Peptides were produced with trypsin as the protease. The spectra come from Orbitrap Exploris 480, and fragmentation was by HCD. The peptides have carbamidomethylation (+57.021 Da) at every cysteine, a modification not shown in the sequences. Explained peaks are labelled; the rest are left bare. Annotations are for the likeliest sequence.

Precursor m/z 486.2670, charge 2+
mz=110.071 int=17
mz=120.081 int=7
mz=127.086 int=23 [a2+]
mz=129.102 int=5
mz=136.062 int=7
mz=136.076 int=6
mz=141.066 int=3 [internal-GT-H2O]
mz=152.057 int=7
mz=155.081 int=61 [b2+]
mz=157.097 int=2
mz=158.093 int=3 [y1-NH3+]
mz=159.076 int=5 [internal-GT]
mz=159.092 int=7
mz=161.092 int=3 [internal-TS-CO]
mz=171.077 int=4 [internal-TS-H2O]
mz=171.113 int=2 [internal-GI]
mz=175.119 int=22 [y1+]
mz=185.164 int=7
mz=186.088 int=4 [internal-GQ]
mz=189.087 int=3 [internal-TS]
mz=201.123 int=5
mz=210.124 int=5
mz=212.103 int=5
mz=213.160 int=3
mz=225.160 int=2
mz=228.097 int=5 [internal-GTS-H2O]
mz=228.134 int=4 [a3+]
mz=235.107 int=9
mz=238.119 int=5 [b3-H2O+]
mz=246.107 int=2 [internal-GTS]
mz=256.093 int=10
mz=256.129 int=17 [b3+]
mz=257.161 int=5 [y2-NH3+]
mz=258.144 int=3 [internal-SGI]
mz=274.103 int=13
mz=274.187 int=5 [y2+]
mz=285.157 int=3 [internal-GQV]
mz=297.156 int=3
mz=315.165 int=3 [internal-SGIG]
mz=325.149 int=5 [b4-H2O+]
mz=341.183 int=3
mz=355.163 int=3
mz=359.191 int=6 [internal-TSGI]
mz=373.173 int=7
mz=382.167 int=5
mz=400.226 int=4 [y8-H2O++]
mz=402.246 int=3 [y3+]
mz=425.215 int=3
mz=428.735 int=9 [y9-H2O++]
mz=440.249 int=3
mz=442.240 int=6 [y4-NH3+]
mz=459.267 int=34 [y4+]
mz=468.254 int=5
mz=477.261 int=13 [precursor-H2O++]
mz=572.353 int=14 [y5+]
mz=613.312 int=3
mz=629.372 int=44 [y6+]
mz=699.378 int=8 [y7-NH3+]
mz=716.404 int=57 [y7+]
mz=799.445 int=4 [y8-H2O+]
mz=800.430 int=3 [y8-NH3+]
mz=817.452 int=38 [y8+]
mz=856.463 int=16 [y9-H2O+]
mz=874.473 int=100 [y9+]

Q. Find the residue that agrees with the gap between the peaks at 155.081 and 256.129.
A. The step is 101.048; threonine (T) has residue mass 101.048 and matches it.

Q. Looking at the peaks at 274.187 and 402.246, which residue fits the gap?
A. Measured gap 128.059 versus residue mass 128.059: a match to glutamine (Q).

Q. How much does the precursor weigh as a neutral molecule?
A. The m/z less the proton mass (1.00728), all multiplied by 2, is 970.519 Da.

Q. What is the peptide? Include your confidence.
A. PGTSGIGQVR, probability 99%

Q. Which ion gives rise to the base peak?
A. The peak at m/z 874.473 comes from y9+, that is, the last 9 residues (GTSGIGQVR), charge 1+.

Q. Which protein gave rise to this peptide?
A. Amidophosphoribosyltransferase (purF, Q1LKI9), residues 64 to 73.

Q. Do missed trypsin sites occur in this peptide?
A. No, none.

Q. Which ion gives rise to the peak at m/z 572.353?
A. m/z 572.353 is y5+: the last 5 residues (IGQVR), charge 1+.